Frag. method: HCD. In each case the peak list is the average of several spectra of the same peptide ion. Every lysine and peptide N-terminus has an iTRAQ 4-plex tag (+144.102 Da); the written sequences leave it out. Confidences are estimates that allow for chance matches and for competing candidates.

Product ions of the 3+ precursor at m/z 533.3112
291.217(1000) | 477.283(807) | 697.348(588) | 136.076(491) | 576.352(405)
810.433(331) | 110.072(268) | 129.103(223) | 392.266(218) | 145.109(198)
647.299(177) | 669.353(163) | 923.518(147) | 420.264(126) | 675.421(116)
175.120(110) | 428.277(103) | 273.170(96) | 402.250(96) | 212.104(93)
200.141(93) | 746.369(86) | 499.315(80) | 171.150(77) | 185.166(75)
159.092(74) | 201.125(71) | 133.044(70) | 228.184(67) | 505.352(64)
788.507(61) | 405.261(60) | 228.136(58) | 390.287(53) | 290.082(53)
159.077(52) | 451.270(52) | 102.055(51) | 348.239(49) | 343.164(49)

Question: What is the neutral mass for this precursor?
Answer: Evaluating 3 × (m/z − 1.00728) gives 1596.912 Da.

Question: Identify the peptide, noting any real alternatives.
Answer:
1) QFNYILVVGEK (confidence 99%)

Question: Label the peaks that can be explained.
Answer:
291.217	y1
477.283	y3
697.348	b4
136.076	immonium Y
576.352	y4
810.433	b5
145.109	whole tag
669.353	a4
923.518	b6
420.264	y2
675.421	y5
273.170	b1
402.250	y2-H2O
788.507	y6
102.055	immonium E

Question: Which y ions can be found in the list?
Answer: y1, y2, y3, y4, y5 and y6.